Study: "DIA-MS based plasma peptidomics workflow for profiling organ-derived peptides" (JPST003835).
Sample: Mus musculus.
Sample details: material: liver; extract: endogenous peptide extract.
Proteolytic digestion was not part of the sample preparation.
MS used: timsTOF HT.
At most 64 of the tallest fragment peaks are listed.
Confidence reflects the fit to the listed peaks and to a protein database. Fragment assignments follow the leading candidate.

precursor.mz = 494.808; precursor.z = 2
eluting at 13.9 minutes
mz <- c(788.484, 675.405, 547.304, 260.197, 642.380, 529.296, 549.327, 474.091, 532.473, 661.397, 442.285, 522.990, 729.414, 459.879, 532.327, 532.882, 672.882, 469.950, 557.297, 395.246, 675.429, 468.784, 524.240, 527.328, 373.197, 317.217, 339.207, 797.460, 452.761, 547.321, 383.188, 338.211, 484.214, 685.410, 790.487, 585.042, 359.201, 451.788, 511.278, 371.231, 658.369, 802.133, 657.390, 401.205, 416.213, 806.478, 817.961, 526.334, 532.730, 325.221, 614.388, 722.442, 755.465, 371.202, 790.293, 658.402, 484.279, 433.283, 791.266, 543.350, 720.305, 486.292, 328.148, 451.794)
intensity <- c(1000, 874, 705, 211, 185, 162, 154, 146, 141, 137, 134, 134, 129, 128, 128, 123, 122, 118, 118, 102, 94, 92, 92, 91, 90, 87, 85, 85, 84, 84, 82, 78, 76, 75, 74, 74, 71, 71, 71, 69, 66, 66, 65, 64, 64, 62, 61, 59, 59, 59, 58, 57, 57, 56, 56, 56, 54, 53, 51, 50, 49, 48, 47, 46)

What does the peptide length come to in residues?
Length: 9 residues.

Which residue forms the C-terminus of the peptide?
That is lysine (K).

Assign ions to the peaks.
788.484 [y7]; 675.405 [y6]; 547.304 [y5]; 260.197 [y2]; 529.296 [y5-H2O]; 442.285 [y8-H2O^2]; 729.414 [b7]; 317.217 [y3]; 338.211 [y6^2]; 658.369 [y6-NH3]; 657.390 [y6-H2O]; 401.205 [internal TEGL]; 416.213 [internal KTEG]; 543.350 [b5]; 486.292 [parent-NH3^2]

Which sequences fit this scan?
{"SILKTEGLK": 0.99}

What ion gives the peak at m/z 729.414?
The peak at m/z 729.414 is b7: the first 7 residues (SILKTEG), charge 1+.